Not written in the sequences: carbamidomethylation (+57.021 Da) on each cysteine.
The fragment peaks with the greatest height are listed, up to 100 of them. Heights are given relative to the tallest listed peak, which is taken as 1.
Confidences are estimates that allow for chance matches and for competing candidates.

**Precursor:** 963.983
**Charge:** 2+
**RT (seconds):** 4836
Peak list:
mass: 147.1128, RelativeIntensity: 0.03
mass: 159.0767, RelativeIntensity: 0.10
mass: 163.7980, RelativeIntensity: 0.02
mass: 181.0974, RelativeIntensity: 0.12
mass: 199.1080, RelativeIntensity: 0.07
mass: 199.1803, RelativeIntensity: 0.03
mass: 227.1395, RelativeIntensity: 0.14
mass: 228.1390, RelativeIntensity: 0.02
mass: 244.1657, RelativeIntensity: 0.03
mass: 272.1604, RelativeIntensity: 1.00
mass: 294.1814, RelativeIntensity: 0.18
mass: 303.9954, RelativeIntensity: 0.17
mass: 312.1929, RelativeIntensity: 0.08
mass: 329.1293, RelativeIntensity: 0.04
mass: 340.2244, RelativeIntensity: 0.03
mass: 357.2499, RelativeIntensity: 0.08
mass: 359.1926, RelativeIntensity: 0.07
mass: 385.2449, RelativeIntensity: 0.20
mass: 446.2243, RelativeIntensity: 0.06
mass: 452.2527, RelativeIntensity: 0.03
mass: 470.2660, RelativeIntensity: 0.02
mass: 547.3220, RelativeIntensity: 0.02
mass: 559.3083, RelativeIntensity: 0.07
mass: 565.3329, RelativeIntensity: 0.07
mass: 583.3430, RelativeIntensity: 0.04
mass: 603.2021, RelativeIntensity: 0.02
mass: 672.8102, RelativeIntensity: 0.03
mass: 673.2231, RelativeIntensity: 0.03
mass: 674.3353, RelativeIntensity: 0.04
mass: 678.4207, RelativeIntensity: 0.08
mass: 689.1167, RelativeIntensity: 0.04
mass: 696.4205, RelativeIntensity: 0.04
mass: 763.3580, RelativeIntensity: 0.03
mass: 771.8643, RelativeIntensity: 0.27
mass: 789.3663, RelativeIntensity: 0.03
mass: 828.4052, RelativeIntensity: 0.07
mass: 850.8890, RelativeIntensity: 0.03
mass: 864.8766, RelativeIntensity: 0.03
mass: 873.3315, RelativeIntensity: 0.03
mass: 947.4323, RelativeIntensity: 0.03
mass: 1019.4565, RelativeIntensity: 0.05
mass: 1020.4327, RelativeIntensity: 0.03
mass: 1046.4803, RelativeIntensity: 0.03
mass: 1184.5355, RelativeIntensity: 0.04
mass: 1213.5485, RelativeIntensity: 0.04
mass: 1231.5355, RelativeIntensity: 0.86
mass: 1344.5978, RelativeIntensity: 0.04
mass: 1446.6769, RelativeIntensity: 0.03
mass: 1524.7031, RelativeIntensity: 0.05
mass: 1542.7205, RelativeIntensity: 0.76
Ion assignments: y1 +K (147.1128); y3 +PD (359.1926); y4 +S (446.2243); y5 +I (559.3083); y6 +D (674.3353); y7 +D (789.3663); y9 +TE (1019.4565); y11 +PD (1231.5355); y12 2+ +I (672.8102); y14 +PT (1542.7205); y14 2+ (771.8643); y15 2+ +L (828.4052); b2 +SA (159.0767); b3 +L (272.1604); b4 +L (385.2449); b6 +PT (583.3430); b7 +I (696.4205); y14-H2O (1524.7031); y14-NH3 2+ (763.3580); b6-H2O (565.3329); b7-H2O (678.4207); a3 (244.1657); a4 (357.2499); internal-PT-H2O (181.0974); internal-PT (199.1080); internal-LPT-H2O (294.1814); internal-LPT (312.1929)
Best hit: SALLPTIPDTEDDISPDK (99%)
Mods: none | Explained intensity: 83%

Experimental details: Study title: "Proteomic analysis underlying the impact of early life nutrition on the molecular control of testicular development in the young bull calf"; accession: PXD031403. The analysed material came from Bos taurus. Recorded for this sample: material: testes parenchyma. Cleaved with trypsin. The peptide ions were fragmented by HCD; the mass spectrometer was Q Exactive.